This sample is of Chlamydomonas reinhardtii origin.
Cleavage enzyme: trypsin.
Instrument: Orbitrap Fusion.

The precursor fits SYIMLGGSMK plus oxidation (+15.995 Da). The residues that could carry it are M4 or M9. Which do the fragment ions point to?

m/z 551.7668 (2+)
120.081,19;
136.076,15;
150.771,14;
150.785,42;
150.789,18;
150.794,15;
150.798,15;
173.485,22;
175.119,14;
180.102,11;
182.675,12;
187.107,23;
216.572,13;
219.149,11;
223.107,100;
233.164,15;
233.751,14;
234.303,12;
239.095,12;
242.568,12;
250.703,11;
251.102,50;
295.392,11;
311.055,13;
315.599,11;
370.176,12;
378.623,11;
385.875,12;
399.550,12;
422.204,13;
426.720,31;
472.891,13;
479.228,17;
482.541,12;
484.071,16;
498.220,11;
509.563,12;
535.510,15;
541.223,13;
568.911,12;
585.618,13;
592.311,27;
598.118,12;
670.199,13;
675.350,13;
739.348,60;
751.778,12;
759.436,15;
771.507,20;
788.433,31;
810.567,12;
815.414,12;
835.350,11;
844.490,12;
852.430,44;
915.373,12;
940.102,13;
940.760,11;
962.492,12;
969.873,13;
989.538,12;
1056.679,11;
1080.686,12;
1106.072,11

Assigned site M4: SYIM[Oxidation]LGGSMK. Putting the modification on M4 matches y_4 at 422.204, y_5 at 479.228 and y_6 at 592.311; putting it on M9 does not.

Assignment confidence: 99%
Peak assignments: 136.076 immonium Y, 223.107 a_2, 251.102 b_2, 370.176 y_7^2, 422.204 y_4, 426.720 y_8^2, 479.228 y_5, 592.311 y_6, 675.350 y_7-CH4SO, 739.348 y_7, 788.433 y_8-CH4SO, 852.430 y_8